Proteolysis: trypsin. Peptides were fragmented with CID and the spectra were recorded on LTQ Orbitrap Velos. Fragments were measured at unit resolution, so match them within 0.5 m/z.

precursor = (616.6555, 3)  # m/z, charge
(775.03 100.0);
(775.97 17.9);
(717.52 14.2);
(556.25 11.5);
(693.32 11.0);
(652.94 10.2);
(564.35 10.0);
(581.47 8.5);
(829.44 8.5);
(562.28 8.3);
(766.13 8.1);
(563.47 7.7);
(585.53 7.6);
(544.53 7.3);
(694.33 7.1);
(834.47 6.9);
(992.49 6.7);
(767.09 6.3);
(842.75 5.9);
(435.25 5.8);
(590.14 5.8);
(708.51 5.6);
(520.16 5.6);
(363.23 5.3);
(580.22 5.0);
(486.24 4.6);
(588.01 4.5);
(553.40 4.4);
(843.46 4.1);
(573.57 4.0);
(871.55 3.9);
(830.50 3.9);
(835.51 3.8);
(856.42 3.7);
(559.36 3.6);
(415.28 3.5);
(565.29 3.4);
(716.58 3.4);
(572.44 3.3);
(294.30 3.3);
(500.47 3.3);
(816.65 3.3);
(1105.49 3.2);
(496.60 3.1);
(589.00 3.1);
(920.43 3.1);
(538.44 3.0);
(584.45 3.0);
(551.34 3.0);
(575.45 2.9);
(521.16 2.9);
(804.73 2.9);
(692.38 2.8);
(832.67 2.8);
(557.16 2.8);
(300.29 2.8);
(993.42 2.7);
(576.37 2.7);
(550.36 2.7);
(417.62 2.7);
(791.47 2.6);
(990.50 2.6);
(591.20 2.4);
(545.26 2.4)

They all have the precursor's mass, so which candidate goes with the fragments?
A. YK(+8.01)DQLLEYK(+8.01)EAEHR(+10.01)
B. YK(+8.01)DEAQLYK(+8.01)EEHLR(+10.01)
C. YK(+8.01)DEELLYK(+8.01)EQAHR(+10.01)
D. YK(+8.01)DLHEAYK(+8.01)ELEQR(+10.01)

The answer is B. Ion types: b and y; matched: 7 for A, 18 for B, 10 for C and 6 for D.

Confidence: near certain
Fragment ions:
300.29  b2
435.25  y3
553.40  y8++
562.28  y13+++
564.35  y4
565.29  y4 M+1
652.94  y10++
693.32  y5
717.52  y11++
775.03  y12++
829.44  y6
830.50  y6 M+1
856.42  b7
992.49  y7
993.42  y7 M+1
1105.49  y8